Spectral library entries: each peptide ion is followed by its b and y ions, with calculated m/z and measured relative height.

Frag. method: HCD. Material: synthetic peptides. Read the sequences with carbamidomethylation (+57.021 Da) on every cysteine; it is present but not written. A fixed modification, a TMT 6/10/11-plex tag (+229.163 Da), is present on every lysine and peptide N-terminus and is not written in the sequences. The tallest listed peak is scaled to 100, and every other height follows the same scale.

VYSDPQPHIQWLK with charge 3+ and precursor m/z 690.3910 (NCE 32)
Mz 329.239 Int 7.0 = b1 / Mz 376.276 Int 16.0 = y1 / Mz 489.360 Int 16.0 = y2 / Mz 492.302 Int 3.0 = b2 / Mz 527.324 Int 6.0 = y6 2+ /
Mz 575.850 Int 48.0 = y7 2+ / Mz 577.296 Int 23.0 = b8 2+ / Mz 579.334 Int 2.0 = b3 / Mz 633.838 Int 7.0 = b9 2+ / Mz 639.880 Int 1.0 = y8 2+ /
Mz 675.439 Int 24.0 = y3 / Mz 688.406 Int 44.0 = y9 2+ / Mz 694.361 Int 100.0 = b4 / Mz 697.867 Int 10.0 = b10 2+ / Mz 790.907 Int 2.0 = b11 2+ /
Mz 791.414 Int 5.0 = b5 / Mz 803.498 Int 35.0 = y4 / Mz 847.449 Int 2.0 = b12 2+ / Mz 870.967 Int 2.0 = y12 2+ / Mz 916.582 Int 22.0 = y5 /
Mz 919.472 Int 33.0 = b6 / Mz 1053.641 Int 5.0 = y6 / Mz 1150.693 Int 10.0 = y7 / Mz 1153.584 Int 1.0 = b8

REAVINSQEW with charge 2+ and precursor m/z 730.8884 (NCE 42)
Mz 205.097 Int 46.0 = y1 / Mz 334.140 Int 2.0 = y2 / Mz 386.271 Int 39.0 = b1 / Mz 399.755 Int 32.0 = b5 2+ / Mz 456.777 Int 93.0 = b6 2+ /
Mz 500.293 Int 53.0 = b7 2+ / Mz 515.314 Int 21.0 = b2 / Mz 564.322 Int 24.0 = b8 2+ / Mz 586.351 Int 50.0 = b3 / Mz 628.843 Int 4.0 = b9 2+ /
Mz 685.419 Int 100.0 = b4 / Mz 798.503 Int 38.0 = b5 / Mz 912.546 Int 54.0 = b6 / Mz 999.578 Int 27.0 = b7 / Mz 1127.637 Int 8.0 = b8 /
Mz 1256.680 Int 3.0 = b9

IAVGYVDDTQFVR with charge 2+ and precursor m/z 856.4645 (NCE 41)
Mz 175.119 Int 72.0 = y1 / Mz 274.187 Int 11.0 = y2 / Mz 343.254 Int 94.0 = b1 / Mz 414.291 Int 100.0 = b2 / Mz 421.256 Int 11.0 = y3 /
Mz 513.360 Int 30.0 = b3 / Mz 549.314 Int 9.0 = y4 / Mz 570.381 Int 37.0 = b4 / Mz 650.362 Int 80.0 = y5 / Mz 733.445 Int 32.0 = b5 /
Mz 765.389 Int 34.0 = y6 / Mz 832.513 Int 8.0 = b6 / Mz 880.416 Int 4.0 = y7 / Mz 947.540 Int 7.0 = b7 / Mz 979.484 Int 3.0 = y8 /
Mz 1062.567 Int 9.0 = b8 / Mz 1142.548 Int 2.0 = y9 / Mz 1163.615 Int 2.0 = b9 / Mz 1199.569 Int 7.0 = y10 / Mz 1291.673 Int 1.0 = b10 /
Mz 1298.638 Int 4.0 = y11 / Mz 1369.675 Int 6.0 = y12

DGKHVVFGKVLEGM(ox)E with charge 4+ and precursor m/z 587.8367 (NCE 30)
Mz 148.060 Int 22.0 = y1 / Mz 295.096 Int 16.0 = y2 / Mz 299.517 Int 7.0 = b4 3+ / Mz 332.539 Int 16.0 = b5 3+ / Mz 345.197 Int 2.0 = b1 /
Mz 352.117 Int 17.0 = y3 / Mz 365.562 Int 22.0 = b6 3+ / Mz 380.242 Int 2.0 = b3 2+ / Mz 414.585 Int 4.0 = b7 3+ / Mz 433.592 Int 2.0 = b8 3+ /
Mz 448.771 Int 23.0 = b4 2+ / Mz 481.160 Int 4.0 = y4 / Mz 498.306 Int 23.0 = b5 2+ / Mz 547.840 Int 19.0 = b6 2+ / Mz 552.678 Int 30.0 = b9 3+ /
Mz 585.701 Int 72.0 = b10 3+ / Mz 594.244 Int 6.0 = y5 / Mz 621.374 Int 5.0 = b7 2+ / Mz 623.396 Int 86.0 = b11 3+ / Mz 627.834 Int 2.0 = y9 2+ /
Mz 649.885 Int 2.0 = b8 2+ / Mz 666.410 Int 100.0 = b12 3+ / Mz 685.417 Int 83.0 = b13 3+ / Mz 693.312 Int 2.0 = y6 / Mz 734.429 Int 29.0 = b14 3+ /
Mz 1107.592 Int 1.0 = y8 / Mz 1254.660 Int 2.0 = y9

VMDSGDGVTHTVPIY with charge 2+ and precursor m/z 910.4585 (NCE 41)
Mz 182.081 Int 6.0 = y1 / Mz 295.165 Int 12.0 = y2 / Mz 329.239 Int 71.0 = b1 / Mz 392.218 Int 11.0 = y3 / Mz 460.279 Int 30.0 = b2 /
Mz 575.306 Int 90.0 = b3 / Mz 614.795 Int 5.0 = b10 2+ / Mz 662.338 Int 19.0 = b4 / Mz 665.319 Int 6.0 = b11 2+ / Mz 719.360 Int 15.0 = b5 /
Mz 834.386 Int 75.0 = b6 / Mz 891.408 Int 100.0 = b7 / Mz 990.476 Int 48.0 = b8 / Mz 1091.524 Int 29.0 = b9

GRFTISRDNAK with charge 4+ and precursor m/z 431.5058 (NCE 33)
Mz 222.150 Int 41.5 = b2 2+ / Mz 224.160 Int 4.9 = y2 2+ / Mz 295.684 Int 4.9 = b3 2+ / Mz 346.208 Int 9.8 = b4 2+ / Mz 349.880 Int 7.3 = b7 3+ /
Mz 376.276 Int 100.0 = y1 / Mz 388.223 Int 56.1 = b8 3+ / Mz 402.750 Int 12.2 = b5 2+ / Mz 416.746 Int 21.9 = y5 2+ / Mz 446.266 Int 21.9 = b6 2+ /
Mz 447.313 Int 36.6 = y2 / Mz 449.916 Int 9.8 = b10 3+ / Mz 460.262 Int 82.9 = y6 2+ / Mz 516.804 Int 87.8 = y7 2+ / Mz 561.356 Int 21.9 = y3 /
Mz 567.327 Int 43.9 = y8 2+ / Mz 581.830 Int 9.8 = b8 2+ / Mz 640.862 Int 26.8 = y9 2+ / Mz 674.370 Int 19.5 = b10 2+ / Mz 676.383 Int 7.3 = y4

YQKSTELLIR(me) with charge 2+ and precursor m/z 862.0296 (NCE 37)
Mz 189.135 Int 100.0 = y1 / Mz 302.219 Int 9.0 = y2 / Mz 393.234 Int 17.0 = b1 / Mz 521.292 Int 9.0 = b2 / Mz 528.387 Int 17.0 = y4 /
Mz 533.818 Int 6.0 = b5 2+ / Mz 598.340 Int 51.0 = b6 2+ / Mz 654.882 Int 63.0 = b7 2+ / Mz 665.916 Int 5.0 = y9 2+ / Mz 711.424 Int 47.0 = b8 2+ /
Mz 767.966 Int 13.0 = b9 2+ / Mz 845.509 Int 5.0 = y7 / Mz 878.550 Int 8.0 = b3 / Mz 965.582 Int 5.0 = b4 / Mz 1066.630 Int 5.0 = b5 /
Mz 1195.672 Int 16.0 = b6 / Mz 1202.767 Int 7.0 = y8 / Mz 1308.756 Int 12.0 = b7 / Mz 1421.840 Int 12.0 = b8 / Mz 1534.925 Int 9.0 = b9